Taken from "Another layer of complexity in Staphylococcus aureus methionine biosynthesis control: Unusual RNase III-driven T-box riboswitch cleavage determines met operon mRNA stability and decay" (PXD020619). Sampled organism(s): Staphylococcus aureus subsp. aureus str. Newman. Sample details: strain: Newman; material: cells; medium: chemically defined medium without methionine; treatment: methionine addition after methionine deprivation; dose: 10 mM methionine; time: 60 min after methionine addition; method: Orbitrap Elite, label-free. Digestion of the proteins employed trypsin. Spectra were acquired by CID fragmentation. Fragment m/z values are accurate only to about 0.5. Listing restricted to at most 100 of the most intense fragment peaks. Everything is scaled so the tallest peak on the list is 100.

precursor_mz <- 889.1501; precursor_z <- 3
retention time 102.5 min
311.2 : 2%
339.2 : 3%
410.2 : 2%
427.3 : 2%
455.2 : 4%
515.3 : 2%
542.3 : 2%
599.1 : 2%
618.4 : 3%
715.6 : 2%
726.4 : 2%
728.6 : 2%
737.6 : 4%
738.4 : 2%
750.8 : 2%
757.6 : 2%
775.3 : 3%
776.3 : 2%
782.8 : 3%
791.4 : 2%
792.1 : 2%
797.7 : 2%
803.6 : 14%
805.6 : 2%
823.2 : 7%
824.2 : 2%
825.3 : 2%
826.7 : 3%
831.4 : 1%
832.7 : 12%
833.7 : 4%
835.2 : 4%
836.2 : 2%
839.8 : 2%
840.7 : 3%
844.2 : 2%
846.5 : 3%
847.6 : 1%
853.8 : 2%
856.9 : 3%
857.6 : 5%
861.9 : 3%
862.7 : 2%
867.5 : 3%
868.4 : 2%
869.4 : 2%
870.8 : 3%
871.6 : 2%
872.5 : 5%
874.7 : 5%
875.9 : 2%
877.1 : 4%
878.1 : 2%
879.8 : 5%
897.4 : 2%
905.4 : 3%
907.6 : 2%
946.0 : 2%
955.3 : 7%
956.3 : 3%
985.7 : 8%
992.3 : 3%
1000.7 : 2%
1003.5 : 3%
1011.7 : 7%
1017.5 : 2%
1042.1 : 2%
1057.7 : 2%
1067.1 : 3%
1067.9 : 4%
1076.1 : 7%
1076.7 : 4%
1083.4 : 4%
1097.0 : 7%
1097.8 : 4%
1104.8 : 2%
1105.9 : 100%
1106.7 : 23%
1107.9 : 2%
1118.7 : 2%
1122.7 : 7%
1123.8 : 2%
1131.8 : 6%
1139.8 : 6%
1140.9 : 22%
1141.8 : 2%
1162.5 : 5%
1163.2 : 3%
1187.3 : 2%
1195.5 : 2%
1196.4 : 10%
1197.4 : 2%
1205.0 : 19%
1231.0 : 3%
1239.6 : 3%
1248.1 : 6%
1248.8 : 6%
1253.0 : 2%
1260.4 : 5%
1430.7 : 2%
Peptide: [+57.0215]-ISKEELDQTLTDLHKENLLLQK (0.80)
Assignments: 1105.9 -> y9-NH3+, 1140.9 -> y19++, 1205.0 -> y20++, 803.6 -> y20+++, 832.7 -> y21+++ or b14-NH3++, 1196.4 -> b20++, 985.7 -> y8+, 955.3 -> y16++, 1011.7 -> y17++, 1122.7 -> y9+, 1076.1 -> y18++, 1139.8 -> b19++, 857.6 -> y7+, 872.5 -> b7+, 1260.4 -> b21++, 1000.7 -> b8+, 1430.7 -> b12+, 728.6 -> y6+, 1123.8 -> y9+ isotope